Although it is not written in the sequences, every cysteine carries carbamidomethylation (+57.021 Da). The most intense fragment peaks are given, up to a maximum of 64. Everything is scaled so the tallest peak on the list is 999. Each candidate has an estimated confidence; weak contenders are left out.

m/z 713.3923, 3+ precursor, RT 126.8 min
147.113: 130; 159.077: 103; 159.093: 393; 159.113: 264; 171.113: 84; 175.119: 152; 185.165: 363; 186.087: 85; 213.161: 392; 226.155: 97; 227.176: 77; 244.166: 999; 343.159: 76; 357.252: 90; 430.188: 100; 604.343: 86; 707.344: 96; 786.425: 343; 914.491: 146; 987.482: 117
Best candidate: IVVAGDILTDGAVQGWWIPK
Confidence: very likely
Mods: none
Formula: C101H156N24O27
Theoretical neutral mass: 2137.1572 Da
Precursor mass error: -1.0 ppm
Source protein: Substrate-binding region of ABC-type glycine betaine transport system (Pden_0945, A1B0L2)
Position in protein: 102-121
Measured neutral mass: 2137.155 Da
Order not fixed by the main ion series: I1-V2, V3-V13, G15-W17
Explained peaks:
147.11: y1+
244.17: y2+
357.25: y3+
786.43: y6+
914.49: y7+
213.16: b2+
226.16: y2-H2O+
185.17: a2+
171.11: internal-VA
186.09: internal-QG
227.18: internal-IL
343.16: internal-VAGD
430.19: internal-GWW
159.09: imm(W)

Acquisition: The sample was prepared from Paracoccus denitrificans PD1222. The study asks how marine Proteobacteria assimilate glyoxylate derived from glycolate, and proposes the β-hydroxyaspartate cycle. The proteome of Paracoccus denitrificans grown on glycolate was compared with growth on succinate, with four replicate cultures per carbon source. Experimental condition: strain: PD1222; material: cells; time: mid-exponential phase; extract: SDS lysate, tryptic peptides (SP3). Protein digestion was performed with trypsin. The peptides were measured on Q Exactive.